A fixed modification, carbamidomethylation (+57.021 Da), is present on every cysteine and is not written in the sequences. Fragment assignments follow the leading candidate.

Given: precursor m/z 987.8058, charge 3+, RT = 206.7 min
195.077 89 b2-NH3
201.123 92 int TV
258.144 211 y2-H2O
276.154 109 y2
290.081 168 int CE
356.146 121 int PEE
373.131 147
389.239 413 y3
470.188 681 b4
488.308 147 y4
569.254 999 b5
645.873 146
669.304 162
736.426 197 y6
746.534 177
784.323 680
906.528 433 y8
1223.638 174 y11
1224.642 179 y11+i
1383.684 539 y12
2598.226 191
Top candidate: NPEEVPWGAEGADIICESTGIFTVIEK (probable, 90%)
Modifications: only the fixed ones; Elemental formula: C131H201N31O45S; Precursor mass error: -5.3 ppm; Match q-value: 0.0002; Precursor neutral mass: 2960.396 Da; Residues the ladder does not order: N1-E4, P6-I15, E17-T19, G20-I21, F22-T23, E26-K27

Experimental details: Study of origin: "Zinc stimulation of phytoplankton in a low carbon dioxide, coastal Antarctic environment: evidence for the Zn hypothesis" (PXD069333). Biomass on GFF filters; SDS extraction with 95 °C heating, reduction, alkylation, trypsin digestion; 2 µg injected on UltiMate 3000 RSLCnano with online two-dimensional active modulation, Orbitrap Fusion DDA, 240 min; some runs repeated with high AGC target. Sample details: organism: marine phytoplankton community (marine metagenome); material: seawater particulate biomass on GFF filter; setting: coastal Antarctic surface ocean, shipboard incubation. The protease used was trypsin. What were the spectra measured on? Orbitrap Fusion.